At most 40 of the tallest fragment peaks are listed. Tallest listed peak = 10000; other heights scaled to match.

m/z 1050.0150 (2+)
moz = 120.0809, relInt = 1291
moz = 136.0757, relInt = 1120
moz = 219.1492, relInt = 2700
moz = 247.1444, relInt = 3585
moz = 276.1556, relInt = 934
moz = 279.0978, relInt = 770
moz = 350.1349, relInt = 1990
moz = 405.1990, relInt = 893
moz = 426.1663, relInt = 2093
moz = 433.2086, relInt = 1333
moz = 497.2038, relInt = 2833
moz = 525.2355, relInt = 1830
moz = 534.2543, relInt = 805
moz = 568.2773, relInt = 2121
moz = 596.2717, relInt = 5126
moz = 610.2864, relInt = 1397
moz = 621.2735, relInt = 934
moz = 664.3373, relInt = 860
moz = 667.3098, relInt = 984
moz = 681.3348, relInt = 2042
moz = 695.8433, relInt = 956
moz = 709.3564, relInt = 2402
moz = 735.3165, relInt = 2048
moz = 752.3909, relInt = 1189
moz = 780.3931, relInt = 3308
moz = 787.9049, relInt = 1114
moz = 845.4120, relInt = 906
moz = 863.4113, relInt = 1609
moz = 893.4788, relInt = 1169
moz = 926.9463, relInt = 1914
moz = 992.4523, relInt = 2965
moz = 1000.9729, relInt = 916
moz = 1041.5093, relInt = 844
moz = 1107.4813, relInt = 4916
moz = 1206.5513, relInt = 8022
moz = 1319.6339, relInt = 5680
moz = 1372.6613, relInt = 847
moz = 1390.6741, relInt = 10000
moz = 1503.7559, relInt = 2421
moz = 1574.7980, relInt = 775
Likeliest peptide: VFYDAIAIVDEKNTDEEK
Probability correct: 0.99
Modifications: none; Chemical formula: C93H143N21O34; Calculated mass: 2098.0106 Da; Intensity explained: 89%; Bonds covered: 14 of 17; Source protein: Small ribosomal subunit protein uS7 (rpsG, F0REY9); Residues: 41-58
Peak identities: 1390.6741 y12+, 1206.5513 y10+, 1319.6339 y11+, 596.2717 b5+, 1107.4813 y9+, 247.1444 b2+, 780.3931 b7+, 992.4523 y8+, 497.2038 int. FYDA, 219.1492 a2+, 1503.7559 y13+, 709.3564 b6+, 568.2773 a5+, 426.1663 int. FYD, 735.3165 y6+, 350.1349 int. YDA, 926.9463 y16++, 525.2355 b4+, 863.4113 y7+, 120.0809 immonium F, 893.4788 b8+, 136.0757 immonium Y, 787.9049 y14++, 695.8433 y12++, 621.2735 y5+, 276.1556 y2+, 845.4120 y15++, 405.1990 y3+, 1372.6613 y12-H2O+, 1041.5093 precursor-NH3++, 1574.7980 y14+, 279.0978 int. YD

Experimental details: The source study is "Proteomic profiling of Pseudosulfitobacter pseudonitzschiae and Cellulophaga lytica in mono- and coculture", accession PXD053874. Species listed for the study: Cellulophaga lytica and Pseudosulfitobacter pseudonitzschiae. Digestion was done with trypsin. Note that the data were acquired on Orbitrap Exploris 480 with HCD fragmentation.